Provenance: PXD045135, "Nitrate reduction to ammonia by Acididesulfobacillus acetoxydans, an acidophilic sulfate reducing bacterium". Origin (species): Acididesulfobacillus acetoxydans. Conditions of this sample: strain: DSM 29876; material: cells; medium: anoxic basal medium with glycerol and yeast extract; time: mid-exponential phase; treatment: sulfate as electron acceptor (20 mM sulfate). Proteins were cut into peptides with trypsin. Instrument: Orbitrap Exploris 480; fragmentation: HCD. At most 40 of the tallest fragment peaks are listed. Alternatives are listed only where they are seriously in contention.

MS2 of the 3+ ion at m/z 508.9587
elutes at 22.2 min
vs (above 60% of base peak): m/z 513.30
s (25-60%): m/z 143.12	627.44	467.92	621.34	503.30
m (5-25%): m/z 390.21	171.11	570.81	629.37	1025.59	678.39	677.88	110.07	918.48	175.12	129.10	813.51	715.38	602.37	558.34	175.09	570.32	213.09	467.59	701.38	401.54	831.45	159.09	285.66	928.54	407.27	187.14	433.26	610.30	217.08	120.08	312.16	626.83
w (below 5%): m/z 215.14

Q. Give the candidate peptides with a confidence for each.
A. GLLTDPDWPKKVR (99%)

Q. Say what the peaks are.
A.
175.12,y1
627.44,y5
813.51,y6
928.54,y7
1025.59,y8
513.30,y8++
570.81,y9++
621.34,y10++
677.88,y11++
171.11,b2
143.12,a2
187.14,int LT-CO
213.09,int DP
215.14,int LT
217.08,int TD
159.09,immonium W
678.39,y11++ isotope
Further peaks fit a co-eluting peptide: RYLHEGGYKGGPIVIGSAR [z=4] - y4 390.21, b3 433.26, y5 503.30, b4 570.32, y6 602.37